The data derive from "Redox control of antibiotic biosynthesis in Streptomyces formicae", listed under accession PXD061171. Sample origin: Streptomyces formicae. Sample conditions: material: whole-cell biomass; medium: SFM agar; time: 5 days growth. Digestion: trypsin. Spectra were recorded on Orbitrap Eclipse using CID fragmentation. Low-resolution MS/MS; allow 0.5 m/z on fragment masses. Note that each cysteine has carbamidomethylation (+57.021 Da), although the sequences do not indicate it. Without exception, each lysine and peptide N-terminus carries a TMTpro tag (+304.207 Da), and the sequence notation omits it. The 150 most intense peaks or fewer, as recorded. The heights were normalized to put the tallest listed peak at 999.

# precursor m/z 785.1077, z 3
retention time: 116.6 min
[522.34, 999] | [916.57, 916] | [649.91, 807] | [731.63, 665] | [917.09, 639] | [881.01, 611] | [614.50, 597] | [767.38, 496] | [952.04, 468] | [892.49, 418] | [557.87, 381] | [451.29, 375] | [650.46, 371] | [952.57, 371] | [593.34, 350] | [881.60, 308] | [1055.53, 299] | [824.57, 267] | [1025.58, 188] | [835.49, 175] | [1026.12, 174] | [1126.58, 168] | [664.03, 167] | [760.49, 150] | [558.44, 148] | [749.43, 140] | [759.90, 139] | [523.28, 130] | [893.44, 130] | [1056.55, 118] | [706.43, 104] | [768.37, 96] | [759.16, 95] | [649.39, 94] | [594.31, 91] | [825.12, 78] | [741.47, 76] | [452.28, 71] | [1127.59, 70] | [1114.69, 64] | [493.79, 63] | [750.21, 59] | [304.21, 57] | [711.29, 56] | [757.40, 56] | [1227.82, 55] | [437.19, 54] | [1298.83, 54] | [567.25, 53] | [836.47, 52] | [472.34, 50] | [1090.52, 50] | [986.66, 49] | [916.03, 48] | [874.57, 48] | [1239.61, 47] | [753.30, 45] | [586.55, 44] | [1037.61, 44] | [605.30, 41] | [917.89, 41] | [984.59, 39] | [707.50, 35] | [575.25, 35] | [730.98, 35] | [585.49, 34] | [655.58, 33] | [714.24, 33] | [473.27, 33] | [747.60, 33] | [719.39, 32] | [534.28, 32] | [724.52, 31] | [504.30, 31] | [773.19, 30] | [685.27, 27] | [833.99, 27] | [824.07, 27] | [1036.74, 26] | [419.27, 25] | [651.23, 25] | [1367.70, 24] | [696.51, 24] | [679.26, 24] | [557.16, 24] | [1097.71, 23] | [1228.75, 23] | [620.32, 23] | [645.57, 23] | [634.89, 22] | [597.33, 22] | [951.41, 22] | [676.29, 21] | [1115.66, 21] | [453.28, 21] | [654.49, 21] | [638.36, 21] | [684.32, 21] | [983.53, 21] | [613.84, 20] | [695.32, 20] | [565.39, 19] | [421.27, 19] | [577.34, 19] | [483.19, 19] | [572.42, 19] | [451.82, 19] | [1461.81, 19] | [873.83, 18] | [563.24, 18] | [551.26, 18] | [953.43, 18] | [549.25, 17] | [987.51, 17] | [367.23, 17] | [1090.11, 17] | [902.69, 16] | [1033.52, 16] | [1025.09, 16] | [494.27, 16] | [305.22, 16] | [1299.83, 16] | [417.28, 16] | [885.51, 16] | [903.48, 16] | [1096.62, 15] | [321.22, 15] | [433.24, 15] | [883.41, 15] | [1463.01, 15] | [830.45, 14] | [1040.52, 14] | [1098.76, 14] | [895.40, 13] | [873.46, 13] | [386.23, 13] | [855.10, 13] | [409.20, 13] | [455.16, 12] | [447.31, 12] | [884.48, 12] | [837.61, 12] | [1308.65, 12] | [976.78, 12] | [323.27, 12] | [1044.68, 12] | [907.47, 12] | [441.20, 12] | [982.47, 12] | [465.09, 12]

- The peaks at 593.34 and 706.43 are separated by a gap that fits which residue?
  The separation is 113.09, consistent with leucine or isoleucine (L/I) at residue mass 113.08.

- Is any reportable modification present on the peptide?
  No modification to report.

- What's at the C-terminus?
  That is arginine (R).

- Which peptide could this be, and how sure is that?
  1. AAVVDLLGALAYGELAAFER (prob. 99%)

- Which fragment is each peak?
  304.21 (y2), 451.29 (y3), 504.30 (y4-H2O), 522.34 (y4), 523.28 (y4 13C), 557.87 (b9(2+)), 593.34 (y5), 594.31 (y5 13C), 614.50 (b10(2+)), 620.32 (y11(2+)), 645.57 (b4), 649.91 (b11(2+)), 706.43 (y6), 707.50 (y6 13C), 731.63 (b12(2+)), 759.90 (b13(2+)), 760.49 (b5), 824.57 (b14(2+)), 835.49 (y7), 836.47 (y7 13C), 881.01 (b15(2+)), 892.49 (y8), 893.44 (y8 13C), 916.57 (b16(2+)), 952.04 (b17(2+)), 986.66 (b7), 987.51 (b7 13C), 1025.58 (b18(2+) or b8-H2O), 1055.53 (y9), 1056.55 (y9 13C), 1114.69 (b9), 1115.66 (b9 13C), 1126.58 (y10), 1127.59 (y10 13C), 1227.82 (b10), 1228.75 (b10 13C), 1239.61 (y11), 1298.83 (b11), 1299.83 (b11 13C), 1367.70 (y13)

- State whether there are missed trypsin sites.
  The peptide contains none.

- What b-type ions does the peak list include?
  b4, b5, b7, b9, b10, b11, b12, b13, b14, b15, b16 and b17.

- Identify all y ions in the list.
  y2, y3, y4, y5, y6, y7, y8, y9, y10, y11 and y13.

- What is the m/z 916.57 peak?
  The signal at m/z 916.57 corresponds to b16(2+), namely the first 16 residues (AAVVDLLGALAYGELA), charge 2+.